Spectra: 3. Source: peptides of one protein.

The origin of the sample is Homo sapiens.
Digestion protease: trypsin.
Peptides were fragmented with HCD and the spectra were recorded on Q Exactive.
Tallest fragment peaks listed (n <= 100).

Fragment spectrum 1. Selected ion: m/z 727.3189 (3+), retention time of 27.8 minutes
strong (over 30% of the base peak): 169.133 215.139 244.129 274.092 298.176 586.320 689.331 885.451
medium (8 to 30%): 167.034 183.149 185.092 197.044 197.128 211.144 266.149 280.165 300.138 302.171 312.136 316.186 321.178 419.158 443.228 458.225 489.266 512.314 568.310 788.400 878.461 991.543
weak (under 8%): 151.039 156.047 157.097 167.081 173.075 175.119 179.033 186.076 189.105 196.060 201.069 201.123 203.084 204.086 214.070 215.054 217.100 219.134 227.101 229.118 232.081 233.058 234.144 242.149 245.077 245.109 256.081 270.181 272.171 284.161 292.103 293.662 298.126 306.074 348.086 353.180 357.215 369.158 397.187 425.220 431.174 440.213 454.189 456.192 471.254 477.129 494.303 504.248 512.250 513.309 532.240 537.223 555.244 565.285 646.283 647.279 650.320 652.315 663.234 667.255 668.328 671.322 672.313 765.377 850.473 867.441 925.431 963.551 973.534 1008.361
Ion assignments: 586.320 is y6; 689.331 is y7; 885.451 is y9; 489.266 is y5; 300.138 is int. PVC; 788.400 is y8; 568.310 is y6-H2O; 443.228 is y9++; 419.158 is b4; 266.149 is int. PPA; 321.178 is y3; 217.100 is b2; 353.180 is int. PPAS; 671.322 is y7-H2O; 647.279 is b6; 1008.361 is b9; 397.187 is int. PVCP; 189.105 is a2; 369.158 is int. CPPA; 867.441 is y9-H2O; 348.086 is int. DEC; 477.129 is int. DECE; 504.248 is a5; 532.240 is b5; 306.074 is int. CSD; 293.662 is y6++; 234.144 is y2; 672.313 is y7-NH3; 440.213 is int. PPASS; 431.174 is int. SDID; 471.254 is y5-H2O
Assignment: LCSDIDECEMGVPVCPPASSK (99%)

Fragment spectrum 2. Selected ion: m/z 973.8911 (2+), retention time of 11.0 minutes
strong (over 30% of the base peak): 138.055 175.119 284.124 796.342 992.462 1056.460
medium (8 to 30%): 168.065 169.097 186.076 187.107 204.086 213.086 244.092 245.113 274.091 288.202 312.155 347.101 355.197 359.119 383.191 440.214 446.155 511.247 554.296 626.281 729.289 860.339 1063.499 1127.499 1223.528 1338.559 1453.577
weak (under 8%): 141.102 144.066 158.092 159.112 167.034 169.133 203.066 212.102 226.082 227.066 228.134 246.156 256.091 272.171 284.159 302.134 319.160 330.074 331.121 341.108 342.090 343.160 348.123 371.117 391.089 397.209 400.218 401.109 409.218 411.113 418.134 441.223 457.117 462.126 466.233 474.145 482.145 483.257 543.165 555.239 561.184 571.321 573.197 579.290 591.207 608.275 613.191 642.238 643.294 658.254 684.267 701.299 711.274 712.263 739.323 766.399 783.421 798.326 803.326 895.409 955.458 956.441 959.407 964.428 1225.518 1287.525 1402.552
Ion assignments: 992.462 is y9-CH4SO; 1056.460 is y9; 284.124 is b3-H2O; 175.119 is y1; 796.342 is y7-CH4SO; 1063.499 is y10-CH4SO; 860.339 is y7; 1223.528 is y11-CH4SO; 359.119 is int. DQD; 347.101 is int. DC(+57.02)A; 187.107 is b2; 1338.559 is y12-CH4SO; 169.097 is b2-H2O; 1127.499 is y10; 446.155 is int. SDQD; 1453.577 is y13-CH4SO; 474.145 is int. DQDD; 579.290 is y5-CH4SO; 409.218 is y3; 246.156 is y2; 895.409 is y8-CH4SO; 739.323 is y6-CH4SO; 1287.525 is y11; 959.407 is y8; 462.126 is int. DDC(+57.02)A; 1402.552 is y12; 159.112 is a2; 302.134 is b3; 642.238 is b6-H2O; 391.089 is int. DDC(+57.02); 158.092 is y1-NH3
Assignment: VSDQDDC(+57.02)APVGC(+57.02)SM(+15.99)YAR (99%)

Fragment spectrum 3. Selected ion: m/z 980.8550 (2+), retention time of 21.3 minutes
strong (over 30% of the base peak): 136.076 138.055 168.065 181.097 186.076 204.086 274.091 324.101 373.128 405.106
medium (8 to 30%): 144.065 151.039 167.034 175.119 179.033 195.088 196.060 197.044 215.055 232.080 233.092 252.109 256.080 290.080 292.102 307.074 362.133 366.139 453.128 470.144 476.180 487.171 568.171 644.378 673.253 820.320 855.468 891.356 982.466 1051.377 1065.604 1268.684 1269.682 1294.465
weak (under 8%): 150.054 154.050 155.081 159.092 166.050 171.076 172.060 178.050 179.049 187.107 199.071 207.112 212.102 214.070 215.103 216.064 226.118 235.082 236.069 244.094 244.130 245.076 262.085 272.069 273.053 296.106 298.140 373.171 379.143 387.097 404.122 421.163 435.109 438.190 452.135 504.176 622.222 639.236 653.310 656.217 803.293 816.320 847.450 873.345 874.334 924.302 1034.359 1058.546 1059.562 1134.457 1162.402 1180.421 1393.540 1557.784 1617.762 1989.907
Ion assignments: 136.076 is Y immonium; 373.128 is y3; 324.101 is b2; 405.106 is int. C(+57.02)ED; 487.171 is y4; 673.253 is y5; 568.171 is b4; 820.320 is y6; 470.144 is y4-NH3; 891.356 is y7; 1294.465 is y10; 1051.377 is y8; 296.106 is a2; 504.176 is int. C(+57.02)EDV; 438.190 is int. WNH; 387.097 is int. C(+57.02)ED-H2O; 379.143 is int. C(+57.02)AF; 236.069 is y2; 1034.359 is y8-NH3; 159.092 is W immonium; 1180.421 is y9; 404.122 is int. NEC(+57.02); 874.334 is y7-NH3; 1393.540 is y11; 179.049 is y1; 803.293 is y6-NH3
Assignment: YC(+57.02)EDVNEC(+57.02)AFWNHGC(+57.02) (99%)

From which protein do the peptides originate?
Pro-epidermal growth factor (EGF, P01133).

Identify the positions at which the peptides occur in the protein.
YCEDVNECAFWNHGC (353-367), VSDQDDCAPVGCSMYAR (829-845), LCSDIDECEMGVPVCPPASSK (867-887).

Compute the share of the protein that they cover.
covered=53; length=1207 residues; coverage=4%